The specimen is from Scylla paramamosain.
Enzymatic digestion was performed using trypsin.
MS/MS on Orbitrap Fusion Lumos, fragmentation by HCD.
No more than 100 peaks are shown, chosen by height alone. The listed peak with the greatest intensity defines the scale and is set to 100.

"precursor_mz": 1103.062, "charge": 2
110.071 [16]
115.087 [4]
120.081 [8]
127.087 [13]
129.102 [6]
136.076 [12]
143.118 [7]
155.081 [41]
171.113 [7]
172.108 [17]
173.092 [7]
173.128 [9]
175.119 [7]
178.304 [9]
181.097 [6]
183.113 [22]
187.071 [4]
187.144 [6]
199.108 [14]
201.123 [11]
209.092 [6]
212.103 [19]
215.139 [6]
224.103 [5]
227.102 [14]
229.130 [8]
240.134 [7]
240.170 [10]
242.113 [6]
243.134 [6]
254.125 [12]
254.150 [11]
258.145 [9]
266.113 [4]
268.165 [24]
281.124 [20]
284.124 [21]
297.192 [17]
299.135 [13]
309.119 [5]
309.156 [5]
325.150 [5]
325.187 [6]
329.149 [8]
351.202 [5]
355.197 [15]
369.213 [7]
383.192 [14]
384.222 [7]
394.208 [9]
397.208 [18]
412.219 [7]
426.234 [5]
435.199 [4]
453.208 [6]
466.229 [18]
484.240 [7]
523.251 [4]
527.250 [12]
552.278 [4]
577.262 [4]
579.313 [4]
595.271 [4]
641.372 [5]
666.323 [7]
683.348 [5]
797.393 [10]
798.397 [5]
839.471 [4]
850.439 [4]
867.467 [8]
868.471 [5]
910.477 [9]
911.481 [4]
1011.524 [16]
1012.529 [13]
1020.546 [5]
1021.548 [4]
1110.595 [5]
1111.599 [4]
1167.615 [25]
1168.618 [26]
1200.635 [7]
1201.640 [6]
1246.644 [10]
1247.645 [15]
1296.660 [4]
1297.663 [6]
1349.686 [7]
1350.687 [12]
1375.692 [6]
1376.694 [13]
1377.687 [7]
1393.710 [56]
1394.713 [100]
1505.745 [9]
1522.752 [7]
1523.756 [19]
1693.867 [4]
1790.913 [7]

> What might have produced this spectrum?
VTASGPGLEPEGVTINRPTYF
Certainty: firm

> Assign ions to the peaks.
329.149  y2 +YF
527.250  y4 +PT
683.348  y5 +R
797.393  y6 +N
910.477  y7 +I
1011.524  y8 +T
1110.595  y9 +V
1167.615  y10 +G
1296.660  y11 +E
1393.710  y12 +P
201.123  b2 +VT
666.323  y5-17
1375.692  y12-18
1376.694  y12-17
183.113  b2-18
254.150  b3-18
552.278  b7-18
1505.745  b16-17
173.128  a2
212.103  internal GPG
224.103  internal SGP-18
240.134  internal GVT-18
242.113  internal SGP
258.145  internal GVT
266.113  internal PEG-18
268.165  internal PGL
284.124  internal PEG
299.135  internal SGPG
325.187  internal GPGL
383.192  internal PEGV
397.208  internal PGLE
484.240  internal PEGVT
120.081  imm F
136.076  imm Y
798.397  y6 iso1
911.481  y7 iso1
1012.529  y8 iso1
1111.599  y9 iso1
1168.618  y10 iso1
1297.663  y11 iso1
1377.687  y12-17 iso1

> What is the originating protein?
Calponin-homology (CH) domain-containing protein (O3P69_012876, A0AAW0TUK1), residues 378 to 398.

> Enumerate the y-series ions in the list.
y2, y4, y5, y6, y7, y8, y9, y10, y11 and y12.

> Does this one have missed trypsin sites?
None.

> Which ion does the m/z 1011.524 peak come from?
Peak at m/z 1011.524, assigned y8: the last 8 residues (TINRPTYF), charge 1+.